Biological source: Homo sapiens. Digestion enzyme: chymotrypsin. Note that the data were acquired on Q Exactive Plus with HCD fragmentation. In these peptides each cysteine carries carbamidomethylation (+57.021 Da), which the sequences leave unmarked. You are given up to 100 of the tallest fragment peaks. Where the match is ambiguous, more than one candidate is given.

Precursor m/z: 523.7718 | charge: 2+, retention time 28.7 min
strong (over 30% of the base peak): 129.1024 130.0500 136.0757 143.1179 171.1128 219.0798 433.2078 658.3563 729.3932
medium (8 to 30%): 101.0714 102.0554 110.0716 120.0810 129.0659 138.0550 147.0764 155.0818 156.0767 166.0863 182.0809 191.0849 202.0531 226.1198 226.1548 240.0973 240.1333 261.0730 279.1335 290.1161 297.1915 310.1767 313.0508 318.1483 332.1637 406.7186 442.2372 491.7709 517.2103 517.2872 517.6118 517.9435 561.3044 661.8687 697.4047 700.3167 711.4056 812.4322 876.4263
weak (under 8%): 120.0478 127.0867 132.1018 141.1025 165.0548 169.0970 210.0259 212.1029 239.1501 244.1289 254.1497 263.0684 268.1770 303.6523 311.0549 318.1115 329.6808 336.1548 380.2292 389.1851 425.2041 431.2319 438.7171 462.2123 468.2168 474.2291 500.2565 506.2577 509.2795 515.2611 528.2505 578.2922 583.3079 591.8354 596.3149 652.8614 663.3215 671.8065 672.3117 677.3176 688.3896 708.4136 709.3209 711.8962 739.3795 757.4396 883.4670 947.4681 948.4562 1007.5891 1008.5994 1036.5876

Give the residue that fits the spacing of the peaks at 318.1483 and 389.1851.
gap=71.0368; residue=alanine (A); residue mass=71.0371

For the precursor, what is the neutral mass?
Take the m/z, subtract 1.00728, multiply what remains by 2, and you get 1045.529 Da.

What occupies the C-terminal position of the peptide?
Tyrosine [Y].

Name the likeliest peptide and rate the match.
VAM(ox)APKPGPY, probability 0.99

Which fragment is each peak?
{"y6": 658.3563, "y4": 433.2078, "y7": 729.3932, "imm. Y": 136.0757, "a2": 143.1179, "b2": 171.1128, "y8-CH4SO(2+)": 406.7186, "b3": 318.1483, "y2": 279.1335, "y8": 876.4263, "prec-CH4SO(2+)": 491.7709, "y5": 561.3044, "y1": 182.0809, "int(AM(ox)A)": 290.1161, "int(APK)": 297.1915, "y8-CH4SO": 812.4322, "y8(2+)": 438.7171, "y6(2+)": 329.6808, "b4": 389.1851, "y3": 336.1548, "y9": 947.4681, "y9-CH4SO": 883.4670, "b3-CH4SO": 254.1497, "prec-NH3(2+)": 515.2611, "int(PKPG)": 380.2292}

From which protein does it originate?
Adenylyl cyclase-associated protein 1 (CAP1, Q01518), residues 144 to 153.

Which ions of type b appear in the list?
b2, b3 and b4.

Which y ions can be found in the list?
y1, y2, y3, y4, y5, y6, y7, y8 and y9.